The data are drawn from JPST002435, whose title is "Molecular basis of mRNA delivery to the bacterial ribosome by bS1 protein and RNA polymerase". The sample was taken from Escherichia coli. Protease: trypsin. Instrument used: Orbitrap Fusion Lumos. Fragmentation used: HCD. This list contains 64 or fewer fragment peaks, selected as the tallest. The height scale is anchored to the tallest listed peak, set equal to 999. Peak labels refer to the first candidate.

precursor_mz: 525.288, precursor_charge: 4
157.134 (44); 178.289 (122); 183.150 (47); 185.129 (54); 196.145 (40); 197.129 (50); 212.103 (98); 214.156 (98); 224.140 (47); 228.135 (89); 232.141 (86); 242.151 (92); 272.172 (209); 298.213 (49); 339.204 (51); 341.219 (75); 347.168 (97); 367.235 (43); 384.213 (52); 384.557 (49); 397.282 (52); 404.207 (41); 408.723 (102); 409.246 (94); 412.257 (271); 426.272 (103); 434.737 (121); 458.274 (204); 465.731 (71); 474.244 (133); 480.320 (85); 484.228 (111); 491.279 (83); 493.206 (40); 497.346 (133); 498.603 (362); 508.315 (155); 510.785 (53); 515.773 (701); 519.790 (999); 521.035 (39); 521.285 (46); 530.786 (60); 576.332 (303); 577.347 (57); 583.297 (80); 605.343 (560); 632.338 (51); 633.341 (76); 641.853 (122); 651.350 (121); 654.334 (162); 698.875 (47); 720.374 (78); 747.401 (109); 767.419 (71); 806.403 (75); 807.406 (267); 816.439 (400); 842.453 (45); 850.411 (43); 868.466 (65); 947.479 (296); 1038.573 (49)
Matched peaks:
* 519.790 = y10²⁺
* 605.343 = b5
* 816.439 = b7
* 498.603 = y14³⁺
* 576.332 = y11²⁺
* 947.479 = b8
* 458.274 = b4
* 654.334 = y6
* 474.244 = b8²⁺
* 641.853 = y12²⁺
* 434.737 = y8²⁺
* 484.228 = y4
* 747.401 = y14²⁺
* 408.723 = b7²⁺
* 212.103 = int PN
* 347.168 = y3
* 232.141 = y2
* 491.279 = y9²⁺
* 583.297 = y5
* 633.341 = y12-NH3²⁺
* 767.419 = y7
* 465.731 = b8-NH3²⁺
* 868.466 = y8
* 530.786 = b9²⁺
* 577.347 = a5
* 185.129 = int IA
* 510.785 = y10-H2O²⁺
* 384.213 = y7²⁺
* 1038.573 = y10
* 384.557 = y11³⁺
* 698.875 = y13²⁺
* 521.285 = precursor-NH3⁴⁺ M+1
* 157.134 = int IA-CO
* 521.035 = precursor-NH3⁴⁺
First choice: RSTIFPNMIGLTIAVHN(deam)GR [high, 98%]
Modifications: deamidation on N17; Calculated mass: 2097.1153 Da; Matched intensity: 61%